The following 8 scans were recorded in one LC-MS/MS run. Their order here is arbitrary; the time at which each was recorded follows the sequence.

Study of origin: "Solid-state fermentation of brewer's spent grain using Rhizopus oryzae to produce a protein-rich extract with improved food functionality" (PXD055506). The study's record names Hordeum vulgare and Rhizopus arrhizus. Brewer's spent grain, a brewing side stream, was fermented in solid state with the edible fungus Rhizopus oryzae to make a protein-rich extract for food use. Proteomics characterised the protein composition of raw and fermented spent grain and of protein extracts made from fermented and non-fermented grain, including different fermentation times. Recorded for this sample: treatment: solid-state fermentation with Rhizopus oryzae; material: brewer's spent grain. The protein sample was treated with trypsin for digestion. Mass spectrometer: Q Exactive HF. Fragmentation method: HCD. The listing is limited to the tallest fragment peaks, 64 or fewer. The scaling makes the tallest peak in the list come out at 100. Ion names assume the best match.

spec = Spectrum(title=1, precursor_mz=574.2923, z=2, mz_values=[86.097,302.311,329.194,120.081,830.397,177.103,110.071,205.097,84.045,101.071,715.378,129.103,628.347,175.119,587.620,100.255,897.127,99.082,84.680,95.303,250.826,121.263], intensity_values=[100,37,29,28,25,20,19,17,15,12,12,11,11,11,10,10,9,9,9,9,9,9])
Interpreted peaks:
175.119,y1 +R
329.194,y3 +PG
628.347,y6 +EGI
715.378,y7 +S
830.397,y8 +D
205.097,b2 +GF
177.103,a2
84.045,E-H2O immonium
86.097,L/I immonium
120.081,F immonium
Peptide: GFIDSEGIPGR
Confidence: high
Alternative assignments: none close
Eluted at 30.7 min

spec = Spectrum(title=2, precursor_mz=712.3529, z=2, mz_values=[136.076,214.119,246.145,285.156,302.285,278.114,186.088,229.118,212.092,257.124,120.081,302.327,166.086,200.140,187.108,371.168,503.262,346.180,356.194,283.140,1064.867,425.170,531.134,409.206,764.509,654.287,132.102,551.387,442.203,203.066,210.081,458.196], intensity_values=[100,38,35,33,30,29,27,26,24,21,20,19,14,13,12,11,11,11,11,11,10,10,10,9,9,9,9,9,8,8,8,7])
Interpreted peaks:
132.102,y1 +I
246.145,y2 +N
409.206,y3 +Y
214.119,b2 +VN
285.156,b3 +A
356.194,b4 +A
503.262,b5 +F
229.118,y2-NH3
186.088,internal NA
257.124,internal NAA
278.114,internal YN
371.168,internal ANAN
120.081,F immonium
136.076,Y immonium
Peptide: VNAAFANANAAYNI
Confidence: high
Alternative assignments: none close
Eluted at 40.5 min

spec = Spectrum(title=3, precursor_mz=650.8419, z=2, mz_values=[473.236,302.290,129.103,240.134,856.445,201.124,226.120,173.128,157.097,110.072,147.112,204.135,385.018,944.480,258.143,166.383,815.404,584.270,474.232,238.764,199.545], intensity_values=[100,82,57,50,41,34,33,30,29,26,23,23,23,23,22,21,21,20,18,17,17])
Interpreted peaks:
147.112,y1 +K
204.135,y2 +G
473.236,y5 +PGD
944.480,y9
157.097,b2 +GV
258.143,b3 +T
584.270,y6-NH3
240.134,b3-H2O
129.103,a2
173.128,internal VT-CO
201.124,internal VT
226.120,internal QP
Peptide: GVTVETIQPGDGK
Confidence: high
Alternative assignments: none close
Eluted at 21.6 min

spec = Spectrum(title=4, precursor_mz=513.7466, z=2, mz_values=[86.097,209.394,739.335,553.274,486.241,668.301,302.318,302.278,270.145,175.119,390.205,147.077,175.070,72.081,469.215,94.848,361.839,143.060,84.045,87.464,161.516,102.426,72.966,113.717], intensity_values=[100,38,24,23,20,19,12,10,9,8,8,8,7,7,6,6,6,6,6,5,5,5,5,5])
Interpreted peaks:
175.119,y1 +R
390.205,y3 +SQ
553.274,y4 +Y
668.301,y5 +D
739.335,y6 +A
175.070,b2 +SS
270.145,b3-H2O
147.077,a2
84.045,Q-NH3 immonium
86.097,L/I immonium
Peptide: SSIADYSQR
Confidence: high
Alternative assignments: none close
Eluted at 17.1 min

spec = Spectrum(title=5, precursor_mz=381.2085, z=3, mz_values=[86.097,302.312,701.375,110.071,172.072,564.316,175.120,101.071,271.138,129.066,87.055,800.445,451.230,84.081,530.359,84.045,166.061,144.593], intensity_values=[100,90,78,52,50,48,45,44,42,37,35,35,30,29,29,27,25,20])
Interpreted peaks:
175.120,y1 +R
451.230,y3 +FE
564.316,y4 +L
701.375,y5 +H
800.445,y6 +V
129.066,b2 +AG
101.071,a2
172.072,internal GN
84.045,E-H2O immonium
86.097,L/I immonium
87.055,N immonium
110.071,H immonium
Peptide: AGNVVHLFER
Confidence: high
Alternative assignments: none close
Eluted at 23.9 min

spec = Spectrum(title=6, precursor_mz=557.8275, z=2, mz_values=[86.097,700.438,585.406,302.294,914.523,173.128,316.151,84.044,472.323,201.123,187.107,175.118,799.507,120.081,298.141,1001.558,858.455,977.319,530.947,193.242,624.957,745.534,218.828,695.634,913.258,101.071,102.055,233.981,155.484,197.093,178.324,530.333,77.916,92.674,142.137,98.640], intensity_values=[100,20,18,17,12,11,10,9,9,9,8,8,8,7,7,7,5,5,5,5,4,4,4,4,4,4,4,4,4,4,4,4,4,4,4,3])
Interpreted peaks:
175.118,y1 +R
472.323,y4 +AII
585.406,y5 +I
700.438,y6 +D
799.507,y7 +V
914.523,y8 +D
1001.558,y9 +S
201.123,b2 +LS
316.151,b3 +D
298.141,b3-H2O
173.128,a2
86.097,L/I immonium
Peptide: LSDVDIAIIR
Confidence: high
Alternative assignments: none close
Eluted at 36.9 min

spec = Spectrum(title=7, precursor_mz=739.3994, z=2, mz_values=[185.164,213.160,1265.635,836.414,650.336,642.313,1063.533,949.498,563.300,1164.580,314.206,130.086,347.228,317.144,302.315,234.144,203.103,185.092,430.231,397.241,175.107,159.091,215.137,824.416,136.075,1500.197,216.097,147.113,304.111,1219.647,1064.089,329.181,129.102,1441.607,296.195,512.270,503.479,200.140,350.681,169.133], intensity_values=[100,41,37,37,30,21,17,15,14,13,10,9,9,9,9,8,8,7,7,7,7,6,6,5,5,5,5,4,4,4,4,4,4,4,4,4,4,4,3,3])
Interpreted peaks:
147.113,y1 +K
234.144,y2 +S
347.228,y3 +L
563.300,y5 +SE
650.336,y6 +S
836.414,y7 +W
949.498,y8 +L
1063.533,y9 +N
1164.580,y10 +T
1265.635,y11 +T
213.160,b2 +VI
314.206,b3 +T
129.102,y1-H2O
130.086,y1-NH3
296.195,b3-H2O
397.241,b4-H2O
512.270,b5-NH3
185.164,a2
175.107,internal TT-CO
185.092,internal TT-H2O
203.103,internal TT
215.137,internal IT
216.097,internal TN
304.111,internal SSE
317.144,internal TTN
329.181,internal TNL
430.231,internal ITTN
159.091,W immonium
Peptide: VITTNLWSSELSK
Confidence: high
Alternative assignments: none close
Eluted at 38.2 min

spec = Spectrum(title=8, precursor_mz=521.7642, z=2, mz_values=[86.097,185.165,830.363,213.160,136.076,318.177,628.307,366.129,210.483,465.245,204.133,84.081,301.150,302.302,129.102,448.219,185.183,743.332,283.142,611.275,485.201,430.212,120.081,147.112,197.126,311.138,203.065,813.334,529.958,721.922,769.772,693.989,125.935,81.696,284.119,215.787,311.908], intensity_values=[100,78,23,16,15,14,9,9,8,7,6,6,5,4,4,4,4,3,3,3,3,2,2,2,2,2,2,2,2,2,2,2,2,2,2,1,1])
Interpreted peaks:
147.112,y1 +K
204.133,y2 +G
318.177,y3 +N
465.245,y4 +F
628.307,y5 +Y
743.332,y6 +D
830.363,y7 +S
213.160,b2 +LV
129.102,y1-H2O
301.150,y3-NH3
448.219,y4-NH3
611.275,y5-NH3
813.334,y7-NH3
185.165,a2
203.065,internal SD
283.142,internal YF-CO
311.138,internal YF
366.129,internal SDY
84.081,K-NH3 immonium
86.097,L/I immonium
120.081,F immonium
136.076,Y immonium
Peptide: LVSDYFNGK
Confidence: high
Alternative assignments: none close
Eluted at 26.9 min